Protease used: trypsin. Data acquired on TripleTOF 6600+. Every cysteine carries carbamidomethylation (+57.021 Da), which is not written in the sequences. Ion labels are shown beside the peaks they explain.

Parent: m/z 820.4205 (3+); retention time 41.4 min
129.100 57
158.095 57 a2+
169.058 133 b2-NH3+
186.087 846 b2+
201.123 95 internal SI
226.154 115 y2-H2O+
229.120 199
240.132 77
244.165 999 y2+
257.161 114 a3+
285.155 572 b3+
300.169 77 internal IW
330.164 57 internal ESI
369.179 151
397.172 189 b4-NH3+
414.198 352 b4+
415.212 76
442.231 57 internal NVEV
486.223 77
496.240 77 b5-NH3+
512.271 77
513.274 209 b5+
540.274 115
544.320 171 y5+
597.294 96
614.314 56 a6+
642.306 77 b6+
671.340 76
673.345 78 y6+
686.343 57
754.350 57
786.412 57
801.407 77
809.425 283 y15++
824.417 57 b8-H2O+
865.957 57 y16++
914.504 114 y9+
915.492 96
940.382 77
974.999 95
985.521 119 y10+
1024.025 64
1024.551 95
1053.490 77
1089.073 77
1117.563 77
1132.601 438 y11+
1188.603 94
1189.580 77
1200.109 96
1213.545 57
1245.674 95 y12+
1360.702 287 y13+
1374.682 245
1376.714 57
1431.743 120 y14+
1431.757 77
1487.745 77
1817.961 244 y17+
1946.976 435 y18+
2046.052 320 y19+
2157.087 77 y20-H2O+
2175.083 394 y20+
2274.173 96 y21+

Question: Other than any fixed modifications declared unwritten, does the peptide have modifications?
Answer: No, nothing to report.

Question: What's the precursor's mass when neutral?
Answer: From (m/z − 1.00728) × 3 we get 2458.240 Da.

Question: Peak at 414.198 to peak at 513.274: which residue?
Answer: Observed difference: 99.076. Matching residue: valine (V). Residue mass: 99.068.

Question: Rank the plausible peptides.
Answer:
1. ANVEVESIWADIFAGALEGKDPK [very strong, 99%]

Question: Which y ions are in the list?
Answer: y2, y5, y6, y9, y10, y11, y12, y13, y14, y15, y16, y17, y18, y19, y20 and y21.

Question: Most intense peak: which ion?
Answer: The peak at m/z 244.165 is the ion y2+, which here means the last 2 residues (PK), charge 1+.